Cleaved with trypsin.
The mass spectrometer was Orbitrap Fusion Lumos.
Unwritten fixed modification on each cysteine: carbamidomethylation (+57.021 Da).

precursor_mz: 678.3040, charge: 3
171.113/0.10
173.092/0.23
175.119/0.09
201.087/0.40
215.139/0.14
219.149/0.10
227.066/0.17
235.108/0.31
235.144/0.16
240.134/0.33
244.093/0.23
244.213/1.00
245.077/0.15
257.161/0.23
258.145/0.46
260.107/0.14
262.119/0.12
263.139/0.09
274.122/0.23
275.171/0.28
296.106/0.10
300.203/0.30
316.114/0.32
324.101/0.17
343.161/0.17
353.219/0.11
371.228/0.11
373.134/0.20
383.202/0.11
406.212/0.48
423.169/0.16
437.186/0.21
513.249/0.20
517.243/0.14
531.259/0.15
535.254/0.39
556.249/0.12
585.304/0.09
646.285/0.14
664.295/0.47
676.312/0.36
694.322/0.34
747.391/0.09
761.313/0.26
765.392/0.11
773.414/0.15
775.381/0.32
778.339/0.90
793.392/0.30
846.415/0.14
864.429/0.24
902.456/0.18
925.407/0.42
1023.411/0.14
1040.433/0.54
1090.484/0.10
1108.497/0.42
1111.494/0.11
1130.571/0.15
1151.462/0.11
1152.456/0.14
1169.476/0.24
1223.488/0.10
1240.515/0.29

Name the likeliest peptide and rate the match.
- EKLCYVAEDFNEEMQK: 99%

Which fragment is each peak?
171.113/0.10 [int(VA)]
173.092/0.23 [int(AE-28)]
175.119/0.09 [?]
201.087/0.40 [int(AE)]
215.139/0.14 [?]
219.149/0.10 [?]
227.066/0.17 [int(ED-18)]
235.108/0.31 [?]
235.144/0.16 [int(YV-28)]
240.134/0.33 [b2-18]
244.093/0.23 [int(NE)]
244.213/1.00 [?]
245.077/0.15 [int(ED)]
257.161/0.23 [y2-18]
258.145/0.46 [b2]
260.107/0.14 [int(MQ)]
262.119/0.12 [int(FN)]
263.139/0.09 [int(YV)]
274.122/0.23 [int(LC)]
275.171/0.28 [y2]
296.106/0.10 [int(CY-28)]
300.203/0.30 [?]
316.114/0.32 [int(AED)]
324.101/0.17 [int(CY)]
343.161/0.17 [?]
353.219/0.11 [b3-18]
371.228/0.11 [b3]
373.134/0.20 [int(NEE)]
383.202/0.11 [?]
406.212/0.48 [y3]
423.169/0.16 [int(CYV)]
437.186/0.21 [int(LCY)]
513.249/0.20 [b4-18]
517.243/0.14 [y4-18]
531.259/0.15 [b4]
535.254/0.39 [y4]
556.249/0.12 [?]
585.304/0.09 [?]
646.285/0.14 [y5-18]
664.295/0.47 [y5]
676.312/0.36 [b5-18]
694.322/0.34 [b5]
747.391/0.09 [?]
761.313/0.26 [y6-17]
765.392/0.11 [a6]
773.414/0.15 [?]
775.381/0.32 [b6-18]
778.339/0.90 [y6]
793.392/0.30 [b6]
846.415/0.14 [b7-18]
864.429/0.24 [b7]
902.456/0.18 [?]
925.407/0.42 [y7]
1023.411/0.14 [y8-17]
1040.433/0.54 [y8]
1090.484/0.10 [b9-18]
1108.497/0.42 [b9]
1111.494/0.11 [?]
1130.571/0.15 [?]
1151.462/0.11 [y9-18]
1152.456/0.14 [y9-17]
1169.476/0.24 [y9]
1223.488/0.10 [y10-17]
1240.515/0.29 [y10]

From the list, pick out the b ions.
b2, b3, b4, b5, b6, b7 and b9.

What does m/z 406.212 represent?
The ion y3 accounts for m/z 406.212: the last 3 residues (MQK), charge 1+.

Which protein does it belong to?
Actin (EHI_107290, P11426), residues 215 to 230 (other genes whose proteins hold it: 1).

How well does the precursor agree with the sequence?
Calculated m/z: 678.3045; error: -0.8 ppm.